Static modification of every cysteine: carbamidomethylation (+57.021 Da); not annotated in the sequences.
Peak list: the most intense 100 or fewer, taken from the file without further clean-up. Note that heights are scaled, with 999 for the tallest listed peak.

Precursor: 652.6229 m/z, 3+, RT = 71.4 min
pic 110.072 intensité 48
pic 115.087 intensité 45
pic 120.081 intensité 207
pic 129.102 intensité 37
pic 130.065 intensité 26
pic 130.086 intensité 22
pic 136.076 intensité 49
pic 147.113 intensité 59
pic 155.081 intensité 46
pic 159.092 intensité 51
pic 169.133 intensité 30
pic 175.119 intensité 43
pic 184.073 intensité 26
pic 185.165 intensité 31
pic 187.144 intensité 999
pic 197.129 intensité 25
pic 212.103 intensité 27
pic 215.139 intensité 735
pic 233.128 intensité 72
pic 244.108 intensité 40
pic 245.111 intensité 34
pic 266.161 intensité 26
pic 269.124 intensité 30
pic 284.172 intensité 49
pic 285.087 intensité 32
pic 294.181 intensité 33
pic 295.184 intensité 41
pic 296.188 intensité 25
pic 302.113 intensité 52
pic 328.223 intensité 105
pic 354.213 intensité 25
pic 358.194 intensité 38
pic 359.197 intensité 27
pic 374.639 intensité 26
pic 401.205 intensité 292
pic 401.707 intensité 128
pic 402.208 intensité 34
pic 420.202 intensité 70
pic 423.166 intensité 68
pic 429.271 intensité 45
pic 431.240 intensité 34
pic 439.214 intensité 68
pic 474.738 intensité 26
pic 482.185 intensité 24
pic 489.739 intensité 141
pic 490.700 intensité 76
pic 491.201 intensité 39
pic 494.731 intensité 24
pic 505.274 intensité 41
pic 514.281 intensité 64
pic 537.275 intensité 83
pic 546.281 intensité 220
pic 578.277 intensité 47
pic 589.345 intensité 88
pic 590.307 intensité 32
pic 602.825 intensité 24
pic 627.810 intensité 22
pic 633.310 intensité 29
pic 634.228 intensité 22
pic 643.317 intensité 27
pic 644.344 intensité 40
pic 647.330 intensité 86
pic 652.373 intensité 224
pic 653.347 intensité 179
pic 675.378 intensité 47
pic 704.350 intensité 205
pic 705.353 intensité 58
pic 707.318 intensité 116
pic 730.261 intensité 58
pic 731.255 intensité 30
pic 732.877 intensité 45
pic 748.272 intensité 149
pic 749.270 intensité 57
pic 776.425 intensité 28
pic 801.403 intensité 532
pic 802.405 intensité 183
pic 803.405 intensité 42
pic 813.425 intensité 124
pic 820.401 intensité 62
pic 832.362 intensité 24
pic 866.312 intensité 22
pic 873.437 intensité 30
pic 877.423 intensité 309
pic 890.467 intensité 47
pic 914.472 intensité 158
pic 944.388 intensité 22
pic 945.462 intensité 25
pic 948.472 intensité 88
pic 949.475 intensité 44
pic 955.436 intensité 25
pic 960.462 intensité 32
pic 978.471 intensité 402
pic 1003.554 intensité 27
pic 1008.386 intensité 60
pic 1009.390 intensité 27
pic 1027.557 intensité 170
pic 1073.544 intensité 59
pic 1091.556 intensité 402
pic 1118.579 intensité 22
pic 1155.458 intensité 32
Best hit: EGM[Oxidation]HYNPYFPGGGIGMGR 0.99
PTMs: oxidation on M3 | Elemental formula: C86H122N24O25S2 | Theoretical neutral mass: 1954.8454 Da | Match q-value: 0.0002 | Species: Phaffia rhodozyma | Neutral mass: 1954.847 Da | Order not shown by the fragments: E1-Y5, G13-I14, G15-G17
Peak annotations: 175.119 [y1 +R]; 420.202 [y4 +GMG]; 590.307 [y6 +GI]; 647.330 [y7 +G]; 704.350 [y8 +G]; 801.403 [y9 +P]; 401.205 [y9^2]; 948.472 [y10 +F]; 474.738 [y10^2]; 634.228 [b5]; 748.272 [b6 +N]; 374.639 [b6^2]; 423.166 [b7^2 +P]; 1008.386 [b8 +Y]; 1155.458 [b9 +F]; 730.261 [b6-18]; 944.388 [b8-64]; 212.103 [int. PGG]; 269.124 [int. PGGG]; 110.072 [immonium H]; 120.081 [immonium F]; 136.076 [immonium Y]; 401.707 [y9^2 iso1]; 402.208 [y9^2 iso2]; 705.353 [y8 iso1]; 749.270 [b6 iso1]; 802.405 [y9 iso1]; 803.405 [y9 iso2]; 949.475 [y10 iso1]; 1009.390 [b8 iso1]

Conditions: This sample is of Phaffia rhodozyma origin. Recorded for this sample: strain: CBS 6938; material: cells; time: 12 h culture; extract: K-ε-GG ubiquitin remnant peptide enrichment. Digestion enzyme: trypsin. For these measurements the instrument was Q Exactive HF-X and fragmentation was done by HCD.